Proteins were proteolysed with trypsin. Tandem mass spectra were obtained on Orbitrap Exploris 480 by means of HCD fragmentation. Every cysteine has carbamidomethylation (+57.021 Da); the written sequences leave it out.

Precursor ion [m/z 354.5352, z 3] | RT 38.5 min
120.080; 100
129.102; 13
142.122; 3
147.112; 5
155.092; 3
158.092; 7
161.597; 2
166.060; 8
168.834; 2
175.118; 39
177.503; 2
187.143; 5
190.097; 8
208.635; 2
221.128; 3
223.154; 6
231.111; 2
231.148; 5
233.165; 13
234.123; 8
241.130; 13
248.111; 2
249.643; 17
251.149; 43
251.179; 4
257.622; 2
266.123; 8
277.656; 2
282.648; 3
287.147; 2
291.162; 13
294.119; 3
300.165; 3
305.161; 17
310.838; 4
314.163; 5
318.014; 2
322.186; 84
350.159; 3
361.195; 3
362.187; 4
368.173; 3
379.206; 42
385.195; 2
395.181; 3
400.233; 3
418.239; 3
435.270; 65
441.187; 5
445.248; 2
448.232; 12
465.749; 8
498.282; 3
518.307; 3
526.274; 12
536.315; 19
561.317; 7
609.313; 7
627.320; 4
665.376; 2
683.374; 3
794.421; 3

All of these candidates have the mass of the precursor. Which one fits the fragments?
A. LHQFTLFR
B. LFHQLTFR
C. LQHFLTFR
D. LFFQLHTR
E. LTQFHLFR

Selected: A, LHQFTLFR.

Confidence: 99%
Peaks accounted for:
m/z 175.118: y1
m/z 322.186: y2
m/z 161.597: y2^2
m/z 435.270: y3
m/z 536.315: y4
m/z 251.149: b2
m/z 379.206: b3
m/z 526.274: b4
m/z 627.320: b5
m/z 314.163: b5^2
m/z 158.092: y1-NH3
m/z 305.161: y2-NH3
m/z 418.239: y3-NH3
m/z 518.307: y4-H2O
m/z 665.376: y5-H2O
m/z 794.421: y6-NH3
m/z 465.749: y7-H2O^2
m/z 361.195: b3-H2O
m/z 609.313: b5-H2O
m/z 223.154: a2
m/z 498.282: a4
m/z 266.123: internal-HQ
m/z 120.080: F immonium